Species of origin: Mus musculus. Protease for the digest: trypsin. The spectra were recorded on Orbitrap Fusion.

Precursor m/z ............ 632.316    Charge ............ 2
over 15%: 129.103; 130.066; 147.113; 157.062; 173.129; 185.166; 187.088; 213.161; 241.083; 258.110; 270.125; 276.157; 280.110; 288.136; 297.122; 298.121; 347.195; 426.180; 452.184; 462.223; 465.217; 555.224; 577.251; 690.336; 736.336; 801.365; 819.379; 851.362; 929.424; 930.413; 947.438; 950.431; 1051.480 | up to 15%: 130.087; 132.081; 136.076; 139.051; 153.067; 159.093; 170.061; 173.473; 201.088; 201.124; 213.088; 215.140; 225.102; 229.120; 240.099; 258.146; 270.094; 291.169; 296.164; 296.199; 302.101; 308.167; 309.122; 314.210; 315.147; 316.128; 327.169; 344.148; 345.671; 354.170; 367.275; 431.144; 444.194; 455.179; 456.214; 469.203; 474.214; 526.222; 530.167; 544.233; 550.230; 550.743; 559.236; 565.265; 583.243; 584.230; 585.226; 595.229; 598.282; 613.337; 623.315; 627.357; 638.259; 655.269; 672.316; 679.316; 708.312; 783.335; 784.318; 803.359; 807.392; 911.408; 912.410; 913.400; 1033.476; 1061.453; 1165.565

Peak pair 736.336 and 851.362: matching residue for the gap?
A residue mass of 115.027, that of aspartate (D), matches the observed gap of 115.026.

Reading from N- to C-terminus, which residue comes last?
Lysine, i.e. K.

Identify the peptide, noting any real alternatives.
1. VITVDGNIC[+58.0055]SGK | 99%

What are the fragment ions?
{"y1-H2O": 129.103, "y1-NH3": 130.087, "y1": 147.113, "a2": 185.166, "b2": 213.161, "y3": 291.169, "b3-H2O": 296.199, "b3": 314.210, "y8++": 426.180, "y4": 452.184, "y5": 565.265, "precursor-H2O++": 623.315, "y6": 679.316, "y7": 736.336, "y8": 851.362, "y9": 950.431, "y10-H2O": 1033.476, "y10": 1051.480}
Likely co-fragmented peptide: EWQELDDAEK (2+, m/z 631.78): y2 276.157, y3 347.195, b3 444.194, y4 462.223, y5 577.251, y6 690.336, y7 819.379, y8 947.438